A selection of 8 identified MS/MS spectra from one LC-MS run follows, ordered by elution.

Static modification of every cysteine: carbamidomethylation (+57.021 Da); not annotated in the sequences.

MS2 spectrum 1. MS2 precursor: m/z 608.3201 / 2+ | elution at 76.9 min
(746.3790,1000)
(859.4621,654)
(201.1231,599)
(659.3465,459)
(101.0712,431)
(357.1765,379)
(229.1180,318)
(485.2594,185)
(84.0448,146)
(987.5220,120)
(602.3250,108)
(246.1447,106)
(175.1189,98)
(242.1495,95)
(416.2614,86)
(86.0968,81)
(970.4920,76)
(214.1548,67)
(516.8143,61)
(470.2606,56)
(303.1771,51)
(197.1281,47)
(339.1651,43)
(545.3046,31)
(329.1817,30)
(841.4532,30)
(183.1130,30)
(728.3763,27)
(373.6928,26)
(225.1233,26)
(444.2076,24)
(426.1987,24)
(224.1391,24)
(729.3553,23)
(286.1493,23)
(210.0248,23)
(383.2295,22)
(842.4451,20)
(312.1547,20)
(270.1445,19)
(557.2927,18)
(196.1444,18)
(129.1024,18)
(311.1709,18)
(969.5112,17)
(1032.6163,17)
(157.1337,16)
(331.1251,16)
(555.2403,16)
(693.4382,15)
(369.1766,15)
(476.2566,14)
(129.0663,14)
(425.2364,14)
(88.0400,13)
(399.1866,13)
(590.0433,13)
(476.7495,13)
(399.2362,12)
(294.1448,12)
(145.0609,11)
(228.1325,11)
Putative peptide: DLQLSGGELQR
Chance of being right: 0.99
Lower-ranked matches: nothing close
PTMs: none
Molecular formula: C50H86N16O19
Monoisotopic mass: 1214.6255 Da
Explained intensity: 88%
Backbone bonds with an ion: 9 of 10
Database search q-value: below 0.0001
From protein: Probable ATP-binding component of ABC transporter (PA4223, Q9HWG6)
Matched peaks: 84.0448 -> E-H2O immonium; 86.0968 -> L/I immonium; 88.0400 -> a1; 101.0712 -> Q immonium; 145.0609 -> int(SG); 175.1189 -> y1; 201.1231 -> a2; 214.1548 -> int(LQ-CO); 229.1180 -> b2; 242.1495 -> int(LQ); 286.1493 -> y2-NH3; 303.1771 -> y2; 329.1817 -> a3; 331.1251 -> int(SGGE); 339.1651 -> b3-H2O; 357.1765 -> b3; 373.6928 -> y7²⁺; 399.2362 -> y3-NH3; 416.2614 -> y3; 470.2606 -> b4; 485.2594 -> y9-H2O²⁺; 545.3046 -> y4; 557.2927 -> b5; 602.3250 -> y5; 659.3465 -> y6; 729.3553 -> y7-NH3; 746.3790 -> y7; 841.4532 -> y8-H2O; 859.4621 -> y8; 969.5112 -> y9-H2O; 970.4920 -> y9-NH3; 987.5220 -> y9

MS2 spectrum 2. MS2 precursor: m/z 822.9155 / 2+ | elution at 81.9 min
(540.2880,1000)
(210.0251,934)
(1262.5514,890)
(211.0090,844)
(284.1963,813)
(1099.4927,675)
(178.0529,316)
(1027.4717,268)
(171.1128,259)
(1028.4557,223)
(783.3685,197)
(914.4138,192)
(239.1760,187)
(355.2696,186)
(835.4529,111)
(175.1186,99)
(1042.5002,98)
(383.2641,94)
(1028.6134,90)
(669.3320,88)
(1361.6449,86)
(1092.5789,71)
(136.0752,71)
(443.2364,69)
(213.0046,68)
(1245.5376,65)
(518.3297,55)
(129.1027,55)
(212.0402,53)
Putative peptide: VALVYGQMNEPPGNR
Chance of being right: 0.99
Lower-ranked matches: nothing close
PTMs: none
Molecular formula: C71H113N21O22S
Monoisotopic mass: 1643.8090 Da
Explained intensity: 58%
Backbone bonds with an ion: 10 of 14
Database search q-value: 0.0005
From protein: ATP synthase subunit beta (atpD, Q9HT20)
Matched peaks: 136.0752 -> Y immonium; 171.1128 -> b2; 175.1186 -> y1; 284.1963 -> b3; 355.2696 -> a4; 383.2641 -> b4; 443.2364 -> y4; 540.2880 -> y5; 669.3320 -> y6; 783.3685 -> y7; 914.4138 -> y8; 1099.4927 -> y10; 1245.5376 -> y11-NH3; 1262.5514 -> y11

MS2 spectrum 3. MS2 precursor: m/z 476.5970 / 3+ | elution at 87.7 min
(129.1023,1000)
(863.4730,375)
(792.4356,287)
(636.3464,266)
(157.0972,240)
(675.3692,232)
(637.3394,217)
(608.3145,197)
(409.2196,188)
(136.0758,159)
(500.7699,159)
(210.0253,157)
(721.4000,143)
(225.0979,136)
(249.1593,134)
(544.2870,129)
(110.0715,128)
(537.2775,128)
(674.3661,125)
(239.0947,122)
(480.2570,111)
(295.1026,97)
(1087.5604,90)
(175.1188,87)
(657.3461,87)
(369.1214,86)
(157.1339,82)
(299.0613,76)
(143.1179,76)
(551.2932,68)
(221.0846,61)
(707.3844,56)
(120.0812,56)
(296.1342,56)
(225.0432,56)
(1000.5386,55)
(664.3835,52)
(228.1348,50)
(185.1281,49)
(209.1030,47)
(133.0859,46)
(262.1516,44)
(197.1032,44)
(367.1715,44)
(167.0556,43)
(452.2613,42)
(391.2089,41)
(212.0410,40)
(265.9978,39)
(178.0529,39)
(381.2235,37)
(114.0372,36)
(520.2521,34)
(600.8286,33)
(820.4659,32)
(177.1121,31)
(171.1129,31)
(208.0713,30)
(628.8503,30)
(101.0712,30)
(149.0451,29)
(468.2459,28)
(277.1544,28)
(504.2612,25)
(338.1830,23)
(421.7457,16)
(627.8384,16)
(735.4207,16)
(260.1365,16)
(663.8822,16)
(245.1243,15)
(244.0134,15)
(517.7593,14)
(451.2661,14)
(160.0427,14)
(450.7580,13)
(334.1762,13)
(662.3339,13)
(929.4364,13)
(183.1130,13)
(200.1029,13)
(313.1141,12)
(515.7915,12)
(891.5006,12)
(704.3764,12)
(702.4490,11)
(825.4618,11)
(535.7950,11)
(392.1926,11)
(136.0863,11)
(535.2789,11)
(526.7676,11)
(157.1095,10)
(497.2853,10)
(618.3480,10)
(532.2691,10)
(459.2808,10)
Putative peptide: GVAISHAALAQFSR
Chance of being right: 0.99
Lower-ranked matches: nothing close
PTMs: none
Molecular formula: C63H102N20O18
Monoisotopic mass: 1426.7681 Da
Explained intensity: 63%
Backbone bonds with an ion: 12 of 13
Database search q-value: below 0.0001
From protein: PvdJ (pvdJ, Q9I181)
Matched peaks: 101.0712 -> Q immonium; 110.0715 -> H immonium; 120.0812 -> F immonium; 129.1023 -> a2; 143.1179 -> int(VA-CO); 157.0972 -> b2; 157.1095 -> y1-H2O; 157.1339 -> int(AI-CO); 171.1129 -> int(VA); 175.1188 -> y1; 185.1281 -> int(AI); 197.1032 -> int(SH-CO); 200.1029 -> int(AQ); 209.1030 -> int(HA); 225.0979 -> int(SH); 228.1348 -> b3; 245.1243 -> y2-NH3; 260.1365 -> y4-H2O²⁺; 262.1516 -> y2; 296.1342 -> int(SHA); 338.1830 -> int(ISH); 367.1715 -> int(SHAA); 391.2089 -> y3-H2O; 392.1926 -> y3-NH3; 409.2196 -> y3; 500.7699 -> y9²⁺; 520.2521 -> y4-NH3; 535.2789 -> y10-H2O²⁺; 537.2775 -> y4; 544.2870 -> y10²⁺; 600.8286 -> y11²⁺; 608.3145 -> y5; 627.8384 -> y12-NH3²⁺; 636.3464 -> b7; 704.3764 -> y6-NH3; 707.3844 -> b8; 721.4000 -> y6; 792.4356 -> y7; 820.4659 -> b9; 863.4730 -> y8; 891.5006 -> b10; 1000.5386 -> y9; 1087.5604 -> y10

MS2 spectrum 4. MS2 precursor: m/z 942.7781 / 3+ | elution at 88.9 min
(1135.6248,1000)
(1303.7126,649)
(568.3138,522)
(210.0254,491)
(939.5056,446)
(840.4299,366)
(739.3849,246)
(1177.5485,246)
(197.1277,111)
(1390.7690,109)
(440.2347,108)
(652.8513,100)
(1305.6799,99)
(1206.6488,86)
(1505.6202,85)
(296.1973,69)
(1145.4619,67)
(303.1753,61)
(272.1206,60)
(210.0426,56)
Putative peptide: VGDGDSGPNTGGMGAYSPAPVVTAEVHQR
Chance of being right: 0.90
Lower-ranked matches: nothing close
PTMs: none
Molecular formula: C118H184N36O43S
Monoisotopic mass: 2825.3039 Da
Explained intensity: 80%
Backbone bonds with an ion: 11 of 28
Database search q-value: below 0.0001
From protein: Phosphoribosylamine--glycine ligase (purD, Q9HUV8)
Matched peaks: 197.1277 -> int(PV); 272.1206 -> b3; 296.1973 -> int(PVV); 303.1753 -> y2; 440.2347 -> y3; 568.3138 -> y10²⁺; 739.3849 -> y6; 840.4299 -> y7; 939.5056 -> y8; 1135.6248 -> y10; 1145.4619 -> b13; 1206.6488 -> y11; 1303.7126 -> y12; 1390.7690 -> y13; 1505.6202 -> b17-H2O

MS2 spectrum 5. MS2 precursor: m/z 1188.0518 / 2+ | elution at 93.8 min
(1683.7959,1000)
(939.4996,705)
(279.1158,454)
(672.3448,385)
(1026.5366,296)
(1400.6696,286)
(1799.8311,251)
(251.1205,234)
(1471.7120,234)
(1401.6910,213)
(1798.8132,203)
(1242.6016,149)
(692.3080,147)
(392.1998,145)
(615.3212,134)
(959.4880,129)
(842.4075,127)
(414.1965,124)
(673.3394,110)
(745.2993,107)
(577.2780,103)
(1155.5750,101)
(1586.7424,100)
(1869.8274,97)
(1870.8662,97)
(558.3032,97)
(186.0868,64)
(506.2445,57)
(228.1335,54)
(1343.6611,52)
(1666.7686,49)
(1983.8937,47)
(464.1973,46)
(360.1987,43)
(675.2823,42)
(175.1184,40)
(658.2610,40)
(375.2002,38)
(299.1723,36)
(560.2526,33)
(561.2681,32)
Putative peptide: MFINADPDAGTSESPGIGGPTGQR
Chance of being right: 0.99
Lower-ranked matches: nothing close
PTMs: none
Molecular formula: C99H155N29O37S
Monoisotopic mass: 2374.0859 Da
Explained intensity: 88%
Backbone bonds with an ion: 18 of 23
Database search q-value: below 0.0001
From protein: Amidase domain-containing protein (PA4163, Q9HWL8)
Matched peaks: 175.1184 -> y1; 186.0868 -> int(NA); 228.1335 -> int(IN); 251.1205 -> a2; 279.1158 -> b2; 299.1723 -> int(INA); 360.1987 -> y3; 375.2002 -> int(FIN); 392.1998 -> b3; 414.1965 -> int(INAD); 506.2445 -> b4; 558.3032 -> y5; 560.2526 -> b5-NH3; 577.2780 -> b5; 615.3212 -> y6; 672.3448 -> y7; 675.2823 -> b6-NH3; 692.3080 -> b6; 842.4075 -> y18²⁺; 939.4996 -> y10; 1026.5366 -> y11; 1155.5750 -> y12; 1242.6016 -> y13; 1343.6611 -> y14; 1400.6696 -> y15; 1471.7120 -> y16; 1586.7424 -> y17; 1666.7686 -> y18-NH3; 1683.7959 -> y18; 1798.8132 -> y19; 1799.8311 -> y19+i; 1869.8274 -> y20; 1983.8937 -> y21

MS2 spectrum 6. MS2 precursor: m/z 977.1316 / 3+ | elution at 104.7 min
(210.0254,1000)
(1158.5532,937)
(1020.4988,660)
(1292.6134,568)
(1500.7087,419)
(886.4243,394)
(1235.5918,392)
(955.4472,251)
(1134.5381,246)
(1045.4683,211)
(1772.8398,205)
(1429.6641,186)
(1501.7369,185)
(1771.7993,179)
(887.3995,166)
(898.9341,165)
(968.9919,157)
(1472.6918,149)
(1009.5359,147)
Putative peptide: GDSQRDICLIPSSAHGTNPATASMVGMR
Chance of being right: 0.90
Lower-ranked matches: nothing close
PTMs: only the fixed ones
Molecular formula: C118H197N39O42S3
Monoisotopic mass: 2928.3640 Da
Explained intensity: 67%
Backbone bonds with an ion: 8 of 27
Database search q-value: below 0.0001
From protein: Glycine dehydrogenase (decarboxylating) 1 (gcvP1, Q9I137)
Matched peaks: 886.4243 -> y18²⁺; 955.4472 -> b18²⁺; 1020.4988 -> y10; 1045.4683 -> b9; 1134.5381 -> y11; 1158.5532 -> b10; 1235.5918 -> y12; 1292.6134 -> y13; 1429.6641 -> b13; 1500.7087 -> b14; 1771.7993 -> y18

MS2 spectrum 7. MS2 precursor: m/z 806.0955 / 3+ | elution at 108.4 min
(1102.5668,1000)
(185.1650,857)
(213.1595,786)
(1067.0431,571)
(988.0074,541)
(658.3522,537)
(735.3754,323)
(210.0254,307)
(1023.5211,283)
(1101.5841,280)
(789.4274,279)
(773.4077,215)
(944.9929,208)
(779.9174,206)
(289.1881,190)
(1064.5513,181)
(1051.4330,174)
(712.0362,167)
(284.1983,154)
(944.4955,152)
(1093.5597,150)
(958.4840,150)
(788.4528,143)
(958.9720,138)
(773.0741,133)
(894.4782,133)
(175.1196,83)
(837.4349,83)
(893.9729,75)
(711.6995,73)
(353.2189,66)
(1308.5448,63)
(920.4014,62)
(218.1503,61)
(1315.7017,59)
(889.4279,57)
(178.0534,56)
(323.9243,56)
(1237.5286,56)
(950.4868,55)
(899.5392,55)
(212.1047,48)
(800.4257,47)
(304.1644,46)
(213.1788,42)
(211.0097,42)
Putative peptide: VLASASTLDKDLREGATGNIDAAK
Chance of being right: 0.99
Lower-ranked matches: nothing close
PTMs: none
Molecular formula: C101H174N30O38
Monoisotopic mass: 2415.2605 Da
Explained intensity: 80%
Backbone bonds with an ion: 13 of 23
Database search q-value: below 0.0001
From protein: Large ribosomal subunit protein uL18 (rplR, Q9HWF1)
Matched peaks: 185.1650 -> a2; 213.1595 -> b2; 218.1503 -> y2; 284.1983 -> b3; 289.1881 -> y3; 353.2189 -> b4-H2O; 658.3522 -> y13²⁺; 711.6995 -> y21³⁺; 712.0362 -> y21³⁺+i; 735.3754 -> y22³⁺; 773.0741 -> y23³⁺; 773.4077 -> y23³⁺+i; 779.9174 -> y15²⁺; 800.4257 -> prec-NH3³⁺; 837.4349 -> y16²⁺; 893.9729 -> y17²⁺; 894.4782 -> y17²⁺+i; 944.4955 -> y18²⁺; 944.9929 -> y18²⁺+i; 950.4868 -> b19²⁺; 988.0074 -> y19²⁺; 1023.5211 -> y20²⁺; 1064.5513 -> b21²⁺; 1067.0431 -> y21²⁺; 1093.5597 -> y22-H2O²⁺; 1101.5841 -> b11; 1102.5668 -> y22²⁺; 1315.7017 -> y13

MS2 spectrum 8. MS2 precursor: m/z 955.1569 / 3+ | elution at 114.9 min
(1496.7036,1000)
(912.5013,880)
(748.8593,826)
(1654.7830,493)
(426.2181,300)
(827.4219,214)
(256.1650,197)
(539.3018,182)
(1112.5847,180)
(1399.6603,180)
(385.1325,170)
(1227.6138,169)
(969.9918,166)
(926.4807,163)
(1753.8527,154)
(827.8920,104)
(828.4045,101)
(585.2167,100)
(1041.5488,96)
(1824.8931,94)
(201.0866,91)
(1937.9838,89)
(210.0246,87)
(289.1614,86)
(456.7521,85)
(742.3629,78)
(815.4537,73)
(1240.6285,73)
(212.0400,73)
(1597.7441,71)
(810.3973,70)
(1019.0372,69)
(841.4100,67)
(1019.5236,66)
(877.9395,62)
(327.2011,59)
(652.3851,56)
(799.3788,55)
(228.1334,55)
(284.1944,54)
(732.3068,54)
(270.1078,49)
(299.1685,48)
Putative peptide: AIAESQNLVLAVGTPGDDAEPYLIHNR
Chance of being right: 0.99
Lower-ranked matches: nothing close
PTMs: none
Molecular formula: C125H199N35O42
Monoisotopic mass: 2862.4512 Da
Explained intensity: 88%
Backbone bonds with an ion: 18 of 26
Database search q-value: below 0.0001
From protein: Arginine N-succinyltransferase subunit beta (aruG, P80358)
Matched peaks: 201.0866 -> int(AE); 228.1334 -> int(NL); 256.1650 -> b3; 270.1078 -> int(PGD); 284.1944 -> int(VLA); 289.1614 -> y2; 327.2011 -> int(NLV); 385.1325 -> int(PGDD); 426.2181 -> y3; 456.7521 -> y7²⁺; 539.3018 -> y4; 585.2167 -> int(PGDDAE); 652.3851 -> y5; 748.8593 -> y13²⁺; 799.3788 -> y14²⁺; 810.3973 -> b8-NH3; 815.4537 -> y6; 827.4219 -> b8; 827.8920 -> y15²⁺; 912.5013 -> y7; 926.4807 -> b9; 1019.0372 -> y19²⁺; 1041.5488 -> y8; 1112.5847 -> y9; 1227.6138 -> y10; 1399.6603 -> y12; 1496.7036 -> y13; 1597.7441 -> y14; 1654.7830 -> y15; 1753.8527 -> y16; 1824.8931 -> y17; 1937.9838 -> y18

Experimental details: The sample originates from Pseudomonas aeruginosa PAO1. Experimental condition: strain: PAO1; material: cell lysate; medium: iron-starvation medium. Proteins were cut into peptides with trypsin. Spectra from Q Exactive.